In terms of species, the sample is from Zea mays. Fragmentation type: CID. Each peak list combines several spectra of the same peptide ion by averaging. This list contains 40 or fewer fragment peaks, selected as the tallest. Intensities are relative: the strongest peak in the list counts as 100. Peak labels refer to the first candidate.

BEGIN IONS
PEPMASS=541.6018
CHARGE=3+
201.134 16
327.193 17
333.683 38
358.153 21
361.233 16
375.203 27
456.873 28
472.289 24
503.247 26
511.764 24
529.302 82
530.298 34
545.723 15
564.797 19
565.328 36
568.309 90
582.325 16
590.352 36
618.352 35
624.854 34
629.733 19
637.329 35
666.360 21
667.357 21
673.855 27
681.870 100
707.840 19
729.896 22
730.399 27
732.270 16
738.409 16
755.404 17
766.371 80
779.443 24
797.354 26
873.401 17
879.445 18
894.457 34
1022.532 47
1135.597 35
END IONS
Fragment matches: y5 (637.329); y6 +E (766.371); y7 +L (879.445); b3 +DLE (358.153)
Candidate: DLEVSEALEEVSFR - probable, 90%
Modifications: none
Elemental formula: C70H111N17O27
Bond coverage: 4 of 13
Stretches of unproven order: D1-E3, V4-A7, E10-R14